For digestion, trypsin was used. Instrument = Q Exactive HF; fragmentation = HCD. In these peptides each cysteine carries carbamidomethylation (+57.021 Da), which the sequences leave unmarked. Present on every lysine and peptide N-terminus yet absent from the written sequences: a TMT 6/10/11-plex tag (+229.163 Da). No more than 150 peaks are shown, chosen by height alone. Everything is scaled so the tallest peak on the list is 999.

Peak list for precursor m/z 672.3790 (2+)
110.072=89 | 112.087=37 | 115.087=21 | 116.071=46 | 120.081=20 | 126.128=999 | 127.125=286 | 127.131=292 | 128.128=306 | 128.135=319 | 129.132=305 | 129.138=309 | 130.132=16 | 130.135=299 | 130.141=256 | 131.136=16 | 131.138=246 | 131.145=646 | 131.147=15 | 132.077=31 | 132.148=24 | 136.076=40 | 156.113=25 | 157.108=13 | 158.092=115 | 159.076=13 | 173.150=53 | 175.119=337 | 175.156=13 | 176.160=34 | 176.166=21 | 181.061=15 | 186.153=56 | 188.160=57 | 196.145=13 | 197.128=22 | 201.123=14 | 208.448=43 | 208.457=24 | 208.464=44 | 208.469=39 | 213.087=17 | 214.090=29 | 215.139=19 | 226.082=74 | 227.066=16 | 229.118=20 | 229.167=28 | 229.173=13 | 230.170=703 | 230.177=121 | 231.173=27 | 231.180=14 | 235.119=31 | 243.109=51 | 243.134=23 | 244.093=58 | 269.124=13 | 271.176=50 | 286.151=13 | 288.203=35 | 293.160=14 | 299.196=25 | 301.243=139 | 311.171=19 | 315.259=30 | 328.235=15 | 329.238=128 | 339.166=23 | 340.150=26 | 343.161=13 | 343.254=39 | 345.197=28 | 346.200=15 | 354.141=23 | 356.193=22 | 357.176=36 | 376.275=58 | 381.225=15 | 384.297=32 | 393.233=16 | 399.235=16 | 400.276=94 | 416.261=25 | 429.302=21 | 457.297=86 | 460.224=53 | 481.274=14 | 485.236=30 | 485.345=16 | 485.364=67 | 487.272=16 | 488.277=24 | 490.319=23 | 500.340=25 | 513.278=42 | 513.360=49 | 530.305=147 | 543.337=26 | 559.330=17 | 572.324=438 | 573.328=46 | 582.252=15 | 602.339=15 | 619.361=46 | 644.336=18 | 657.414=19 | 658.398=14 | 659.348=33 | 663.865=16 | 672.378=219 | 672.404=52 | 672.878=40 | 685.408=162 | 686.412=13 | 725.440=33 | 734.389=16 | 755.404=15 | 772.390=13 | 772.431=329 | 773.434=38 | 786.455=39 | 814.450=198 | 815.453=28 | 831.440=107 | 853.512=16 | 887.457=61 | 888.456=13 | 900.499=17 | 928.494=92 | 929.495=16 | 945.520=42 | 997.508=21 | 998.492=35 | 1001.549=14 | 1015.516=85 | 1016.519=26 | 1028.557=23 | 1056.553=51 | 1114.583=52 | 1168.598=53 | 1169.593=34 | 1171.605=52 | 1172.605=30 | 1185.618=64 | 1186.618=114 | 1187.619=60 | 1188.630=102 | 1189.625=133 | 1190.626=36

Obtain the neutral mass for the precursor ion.
M = (m/z − 1.00728) × 2 = 1342.743 Da.

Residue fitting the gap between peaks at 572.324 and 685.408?
Observed 113.084, residue mass 113.084, matched to leucine or isoleucine (L/I).

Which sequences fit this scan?
VQDLENQLR
Reliability: near certain
Also possible: -

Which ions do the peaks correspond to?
[(175.119, "y1"), (288.203, "y2"), (416.261, "y3"), (530.305, "y4"), (659.348, "y5"), (772.431, "y6"), (887.457, "y7"), (1015.516, "y8"), (329.238, "b1"), (457.297, "b2"), (572.324, "b3"), (685.408, "b4"), (814.450, "b5"), (928.494, "b6"), (1056.553, "b7"), (157.108, "y1-18"), (158.092, "y1-17"), (271.176, "y2-17"), (399.235, "y3-17"), (513.278, "y4-17"), (755.404, "y6-17"), (997.508, "y8-18"), (998.492, "y8-17"), (301.243, "a1"), (429.302, "a2"), (657.414, "a4"), (786.455, "a5"), (900.499, "a6"), (1028.557, "a7"), (663.865, "prec-17(2+)"), (672.378, "prec(2+)"), (201.123, "internal-DL-28"), (215.139, "internal-LE-28"), (229.118, "internal-DL"), (243.109, "internal-NQ"), (243.134, "internal-LE"), (244.093, "internal-QD"), (356.193, "internal-NQL"), (357.176, "internal-QDL"), (485.236, "internal-LENQ"), (112.087, "immonium R-17"), (230.170, "intact tag"), (126.128, "reporter"), (127.125, "reporter"), (127.131, "reporter"), (128.128, "reporter"), (128.135, "reporter"), (129.132, "reporter"), (129.138, "reporter"), (130.132, "reporter"), (130.135, "reporter"), (130.141, "reporter"), (131.136, "reporter"), (131.138, "reporter"), (131.145, "reporter"), (131.147, "reporter"), (132.148, "reporter iso1"), (231.173, "intact tag iso1"), (573.328, "b3 iso1"), (672.878, "prec(2+) iso1"), (686.412, "b4 iso1"), (773.434, "y6 iso1"), (815.453, "b5 iso1"), (888.456, "y7 iso1"), (929.495, "b6 iso1"), (1016.519, "y8 iso1")]

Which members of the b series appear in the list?
b1, b2, b3, b4, b5, b6 and b7.

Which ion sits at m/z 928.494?
You are looking at b6 at m/z 928.494, which corresponds to the first 6 residues (VQDLEN), charge 1+.

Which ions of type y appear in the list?
y1, y2, y3, y4, y5, y6, y7 and y8.